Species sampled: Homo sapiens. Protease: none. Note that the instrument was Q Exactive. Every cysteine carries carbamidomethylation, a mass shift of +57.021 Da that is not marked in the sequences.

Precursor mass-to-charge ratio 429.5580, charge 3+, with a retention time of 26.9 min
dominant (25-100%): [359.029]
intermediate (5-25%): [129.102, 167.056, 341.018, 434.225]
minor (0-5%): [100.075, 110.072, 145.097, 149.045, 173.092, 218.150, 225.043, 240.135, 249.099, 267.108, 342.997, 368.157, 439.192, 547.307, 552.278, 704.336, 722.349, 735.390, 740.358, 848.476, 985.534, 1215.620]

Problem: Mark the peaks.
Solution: 218.150 (y(2) +KA); 434.225 (y(4) +SE); 547.307 (y(5) +L); 735.390 (y(7) +ST); 848.476 (y(8) +L); 985.534 (y(9) +H); 1215.620 (y(11) +TE); 173.092 (b(2) +AT); 439.192 (b(4) +EH); 552.278 (b(5) +L); 740.358 (b(7) +ST); 722.349 (b(7)-H2O); 145.097 (a(2)); 110.072 (imm H)

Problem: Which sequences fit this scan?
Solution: ATEHLSTLSEKA (prob. 0.99)

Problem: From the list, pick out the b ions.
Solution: b2, b4, b5 and b7.

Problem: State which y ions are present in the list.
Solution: y2, y4, y5, y7, y8, y9 and y11.

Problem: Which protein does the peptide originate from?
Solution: Apolipoprotein A-I (APOA1, P02647), residues 220 to 231.

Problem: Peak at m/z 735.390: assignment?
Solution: What appears at m/z 735.390 is y(7), namely the last 7 residues (STLSEKA), charge 1+.